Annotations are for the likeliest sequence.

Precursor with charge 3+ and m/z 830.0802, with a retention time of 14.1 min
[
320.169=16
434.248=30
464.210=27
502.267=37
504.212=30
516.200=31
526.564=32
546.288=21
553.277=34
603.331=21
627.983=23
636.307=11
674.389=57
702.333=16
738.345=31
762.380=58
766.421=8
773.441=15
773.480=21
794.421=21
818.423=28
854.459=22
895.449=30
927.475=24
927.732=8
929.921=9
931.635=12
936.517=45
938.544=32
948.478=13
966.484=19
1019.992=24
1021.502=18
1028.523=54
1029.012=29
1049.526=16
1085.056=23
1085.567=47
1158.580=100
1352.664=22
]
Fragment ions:
b5-H2O	502.267
y6	674.389
y7	773.441
y15^2	818.423
y17^2	927.475
y8	936.517
b9-H2O	948.478
b9	966.484
y19-NH3^2	1019.992
b10-H2O	1049.526
y20^2	1085.056
y20^2 M+1	1085.567
y21^2	1158.580
Possible sequences:
- TAFISDFAITANDNAYVGNIKDK (confidence 0.90)
Elemental formula: C111H170N28O37; Theoretical neutral mass: 2487.2282 Da; Mass error: -3.8 ppm; Share of listed intensity explained: 40%; Bonds covered: 8 of 22; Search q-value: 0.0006; Measured neutral mass: 2487.219 Da; Residues the ladder does not order: T1-A2, I4-D6, F7-A8, T10-A15, G18-K23

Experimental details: Digestion protease: trypsin.